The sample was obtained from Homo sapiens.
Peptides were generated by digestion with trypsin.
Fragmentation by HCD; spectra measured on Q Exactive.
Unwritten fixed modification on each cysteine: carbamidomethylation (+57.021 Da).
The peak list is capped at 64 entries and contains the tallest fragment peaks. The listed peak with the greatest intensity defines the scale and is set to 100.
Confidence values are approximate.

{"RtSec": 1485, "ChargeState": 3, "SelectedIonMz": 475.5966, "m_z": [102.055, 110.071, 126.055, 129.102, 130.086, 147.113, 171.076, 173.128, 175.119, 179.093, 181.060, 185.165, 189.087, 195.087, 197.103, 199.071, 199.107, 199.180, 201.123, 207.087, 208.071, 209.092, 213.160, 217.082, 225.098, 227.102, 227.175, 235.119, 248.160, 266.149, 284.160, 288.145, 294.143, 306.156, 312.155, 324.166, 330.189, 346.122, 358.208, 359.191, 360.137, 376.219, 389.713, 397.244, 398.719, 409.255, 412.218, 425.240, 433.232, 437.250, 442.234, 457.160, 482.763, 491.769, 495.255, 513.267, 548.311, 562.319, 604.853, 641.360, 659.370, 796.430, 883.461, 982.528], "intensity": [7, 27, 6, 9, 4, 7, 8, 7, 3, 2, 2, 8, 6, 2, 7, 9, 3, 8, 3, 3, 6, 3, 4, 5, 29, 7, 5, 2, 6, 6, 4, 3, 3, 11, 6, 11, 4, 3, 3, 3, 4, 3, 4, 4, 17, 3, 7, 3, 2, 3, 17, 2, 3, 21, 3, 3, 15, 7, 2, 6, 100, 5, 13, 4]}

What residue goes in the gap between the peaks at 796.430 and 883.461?
Spacing 87.031 -> serine (S), residue mass 87.032.

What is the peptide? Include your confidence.
- ESLLVSHPSVQTK | confident

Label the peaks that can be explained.
y1 147.113
y2 248.160
y3 376.219
y5 562.319
y6 659.370
y6²⁺ 330.189
y7 796.430
y7²⁺ 398.719
y8 883.461
y8²⁺ 442.234
y9 982.528
y9²⁺ 491.769
y10²⁺ 548.311
y11²⁺ 604.853
b2 217.082
y1-H2O 129.102
y1-NH3 130.086
y3-H2O 358.208
y3-NH3 359.191
y6-H2O 641.360
y7-H2O²⁺ 389.713
y8-H2O²⁺ 433.232
y9-H2O²⁺ 482.763
b2-H2O 199.071
b3-H2O 312.155
b4-H2O 425.240
a1 102.055
a2 189.087
internal SL-CO 173.128
internal LV-CO 185.165
internal SH-CO 197.103
internal LL-CO 199.180
internal SL 201.123
internal SH-H2O 207.087
internal LV 213.160
internal SH 225.098
internal LL 227.175
internal HP 235.119
internal PSV-H2O 266.149
internal PSV 284.160
internal VSH-H2O 306.156
internal VSH 324.166
internal PSVQ 412.218
internal LVSH 437.250
internal PSVQT 513.267
imm. H 110.071

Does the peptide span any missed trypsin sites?
None present.

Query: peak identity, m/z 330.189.
m/z 330.189 is identified as y6²⁺, representing the last 6 residues (PSVQTK), charge 2+.

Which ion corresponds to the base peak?
The ion y6 gives the peak at m/z 659.370; it corresponds to the last 6 residues (PSVQTK), charge 1+.